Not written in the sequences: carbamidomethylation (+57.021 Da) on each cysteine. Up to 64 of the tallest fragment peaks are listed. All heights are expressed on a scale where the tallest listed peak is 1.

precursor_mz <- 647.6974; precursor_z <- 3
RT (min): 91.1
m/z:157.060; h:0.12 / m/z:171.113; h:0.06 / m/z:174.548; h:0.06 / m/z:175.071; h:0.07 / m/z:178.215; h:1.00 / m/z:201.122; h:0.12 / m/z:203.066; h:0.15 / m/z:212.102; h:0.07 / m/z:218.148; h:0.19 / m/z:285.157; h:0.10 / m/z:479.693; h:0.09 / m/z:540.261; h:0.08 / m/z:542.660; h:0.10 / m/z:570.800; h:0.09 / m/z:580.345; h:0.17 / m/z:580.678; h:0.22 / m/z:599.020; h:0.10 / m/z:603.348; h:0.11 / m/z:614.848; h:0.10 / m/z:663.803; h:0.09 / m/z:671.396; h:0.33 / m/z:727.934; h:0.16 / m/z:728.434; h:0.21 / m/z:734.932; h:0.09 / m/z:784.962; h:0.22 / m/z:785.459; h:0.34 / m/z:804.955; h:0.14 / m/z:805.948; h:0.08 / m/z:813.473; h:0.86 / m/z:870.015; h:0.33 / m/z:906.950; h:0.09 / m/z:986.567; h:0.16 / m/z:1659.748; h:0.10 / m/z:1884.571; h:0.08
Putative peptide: SDLGNLLK(+114.04)ALGRLEEAK (confidence 98%)
Elemental formula: C83H145N25O28; Mass error: +0.7 ppm; Share of listed intensity explained: 62%; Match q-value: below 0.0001; Protein: UDP-N-acetylglucosamine--peptide N-acetylglucosaminyltransferase 110 kDa subunit (OGT, O15294); Organism: Homo sapiens; Stretches of unproven order: S1-D2, A9-E15, A16-K17
What each peak is: 171.113 internal LG, 175.071 a2, 201.122 y2-NH3, 203.066 b2, 218.148 y2, 285.157 internal LGN, 580.345 y15^3, 580.678 y15^3 iso1, 614.848 y10^2, 671.396 y11^2, 727.934 y12^2, 728.434 y12^2 iso1, 784.962 y13^2, 785.459 y13^2 iso1, 804.955 y14-NH3^2, 813.473 y14^2, 870.015 y15^2, 986.567 y9

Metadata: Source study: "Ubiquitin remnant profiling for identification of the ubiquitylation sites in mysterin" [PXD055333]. Species sampled: Homo sapiens. Sample conditions: strain: HEK293T; material: cells; genotype: mysterin RING finger mutant (H4014N) overexpression; extract: K-ε-GG ubiquitin remnant peptide enrichment. Protease: trypsin. Spectra from Orbitrap Fusion Lumos, fragmentation method HCD.